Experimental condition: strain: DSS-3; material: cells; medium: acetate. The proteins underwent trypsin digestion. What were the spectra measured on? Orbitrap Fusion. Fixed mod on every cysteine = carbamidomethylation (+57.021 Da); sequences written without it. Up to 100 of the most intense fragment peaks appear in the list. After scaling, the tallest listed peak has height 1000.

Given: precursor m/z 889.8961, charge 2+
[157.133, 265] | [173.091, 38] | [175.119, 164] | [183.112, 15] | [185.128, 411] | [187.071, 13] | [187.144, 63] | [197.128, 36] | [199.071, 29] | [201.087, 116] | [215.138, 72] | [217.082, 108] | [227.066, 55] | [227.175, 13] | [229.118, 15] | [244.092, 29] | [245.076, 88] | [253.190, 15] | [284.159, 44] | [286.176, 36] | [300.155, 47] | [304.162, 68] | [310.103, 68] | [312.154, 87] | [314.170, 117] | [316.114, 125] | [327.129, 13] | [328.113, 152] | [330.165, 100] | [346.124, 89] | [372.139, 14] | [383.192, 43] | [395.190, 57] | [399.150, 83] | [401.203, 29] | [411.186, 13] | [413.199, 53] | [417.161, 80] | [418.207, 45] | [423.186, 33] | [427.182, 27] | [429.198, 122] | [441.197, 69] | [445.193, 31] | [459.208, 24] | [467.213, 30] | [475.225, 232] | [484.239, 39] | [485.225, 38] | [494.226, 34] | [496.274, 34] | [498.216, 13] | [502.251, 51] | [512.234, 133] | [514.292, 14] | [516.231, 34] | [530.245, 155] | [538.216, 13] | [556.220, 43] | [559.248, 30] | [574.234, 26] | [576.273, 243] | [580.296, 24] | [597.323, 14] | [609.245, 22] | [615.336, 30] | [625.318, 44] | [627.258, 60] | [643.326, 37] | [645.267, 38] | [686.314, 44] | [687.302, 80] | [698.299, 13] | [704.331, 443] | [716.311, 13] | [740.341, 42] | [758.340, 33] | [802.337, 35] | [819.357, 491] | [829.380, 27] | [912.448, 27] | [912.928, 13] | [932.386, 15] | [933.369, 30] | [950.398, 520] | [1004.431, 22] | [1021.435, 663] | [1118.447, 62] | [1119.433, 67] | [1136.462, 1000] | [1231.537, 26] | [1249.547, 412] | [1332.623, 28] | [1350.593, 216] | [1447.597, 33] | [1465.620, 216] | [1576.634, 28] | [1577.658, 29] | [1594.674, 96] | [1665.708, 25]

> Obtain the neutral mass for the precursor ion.
The value is 1777.778 Da, the product of (m/z − 1.00728) and 2.

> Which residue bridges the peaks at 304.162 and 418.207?
Observed 114.045, residue mass 114.043, matched to asparagine (N).

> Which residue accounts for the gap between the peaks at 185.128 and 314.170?
The residue matching the gap of 129.042 is glutamate (E), residue mass 129.043.

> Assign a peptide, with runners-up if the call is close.
LAEDTLDAMDQTGNER, probability 99%

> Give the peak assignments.
175.119: y1 | 304.162: y2 | 418.207: y3 | 475.225: y4 | 576.273: y5 | 704.331: y6 | 819.357: y7 | 950.398: y8 | 1021.435: y9 | 1136.462: y10 | 1249.547: y11 | 1350.593: y12 | 1465.620: y13 | 1594.674: y14 | 1665.708: y15 | 185.128: b2 | 314.170: b3 | 429.198: b4 | 530.245: b5 | 643.326: b6 | 559.248: y5-17 | 686.314: y6-18 | 687.302: y6-17 | 802.337: y7-17 | 932.386: y8-18 | 933.369: y8-17 | 1118.447: y10-18 | 1119.433: y10-17 | 1231.537: y11-18 | 1447.597: y13-18 | 411.186: b4-18 | 512.234: b5-18 | 625.318: b6-18 | 740.341: b7-18 | 157.133: a2 | 286.176: a3 | 401.203: a4 | 502.251: a5 | 615.336: a6 | 173.091: internal AE-28 | 187.071: internal DA | 187.144: internal TL-28 | 197.128: internal TL-18 | 199.071: internal DT-18 | 201.087: internal AE | 215.138: internal TL | 217.082: internal DT | 227.066: internal ED-18 | 229.118: internal LD | 244.092: internal DQ | 245.076: internal ED | 300.155: internal LDA | 312.154: internal DTL-18 | 316.114: internal AED | 328.113: internal EDT-18 | 330.165: internal DTL | 346.124: internal EDT | 417.161: internal AEDT | 445.193: internal DTLD | 459.208: internal EDTL

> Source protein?
Uncharacterized protein (SPO2027, Q5LRU7, Ruegeria pomeroyi), residues 12 to 27.

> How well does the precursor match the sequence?
Theoretical m/z = 889.8967, thus error = -0.7 ppm.

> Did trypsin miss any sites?
None present.